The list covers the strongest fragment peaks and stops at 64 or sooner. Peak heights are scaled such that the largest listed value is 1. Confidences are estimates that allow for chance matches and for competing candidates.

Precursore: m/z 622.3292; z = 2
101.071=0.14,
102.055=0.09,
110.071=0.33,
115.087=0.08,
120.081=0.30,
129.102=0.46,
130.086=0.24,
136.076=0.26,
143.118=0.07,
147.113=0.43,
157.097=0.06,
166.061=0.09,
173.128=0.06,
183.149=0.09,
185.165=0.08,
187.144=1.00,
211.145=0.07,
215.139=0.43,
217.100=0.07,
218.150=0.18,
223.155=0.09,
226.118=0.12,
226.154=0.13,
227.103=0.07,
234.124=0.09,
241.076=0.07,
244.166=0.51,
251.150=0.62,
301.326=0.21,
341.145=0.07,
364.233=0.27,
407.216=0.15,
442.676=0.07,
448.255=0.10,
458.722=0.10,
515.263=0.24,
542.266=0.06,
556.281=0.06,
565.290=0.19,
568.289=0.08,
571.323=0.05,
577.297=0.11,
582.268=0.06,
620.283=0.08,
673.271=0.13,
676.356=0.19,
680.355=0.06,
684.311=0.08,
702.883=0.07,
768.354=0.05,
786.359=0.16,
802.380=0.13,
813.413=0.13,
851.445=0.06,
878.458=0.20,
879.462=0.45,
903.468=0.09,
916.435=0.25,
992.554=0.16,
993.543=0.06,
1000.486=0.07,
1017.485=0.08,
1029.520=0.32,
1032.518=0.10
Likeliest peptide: TIICHVEGFPK
Conf.: 0.99
PTMs: none
Mass error: +0.6 ppm
Bond coverage: 8 of 10
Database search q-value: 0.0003
Source protein: CD166 antigen (Alcam, Q61490)
Species: Mus musculus
Observed mass: 1242.644 Da
Fragment annotation: {"a2": 187.144, "y2": 244.166, "y1-H2O": 129.102, "y1": 147.113, "b2": 215.139, "H immonium": 110.071, "y9": 1029.520, "F immonium": 120.081, "y8": 916.435, "y9++": 515.263, "y1-NH3": 130.086, "y7++": 407.216, "y2-H2O": 226.154, "y5": 577.297, "y4": 448.255, "y8++": 458.722, "E immonium": 102.055, "b5": 568.289, "CH internal": 241.076, "IC internal": 217.100, "b9": 1000.486}

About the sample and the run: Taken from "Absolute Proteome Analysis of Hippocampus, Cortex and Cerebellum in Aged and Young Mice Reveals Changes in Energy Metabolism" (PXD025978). Biological source: Mus musculus. Sample details: strain: C57BL/10J; extract: SDS lysate, MED FASP LysC and trypsin digest. Cleavage enzyme: trypsin. Instrument and fragmentation method: Q Exactive HF, HCD.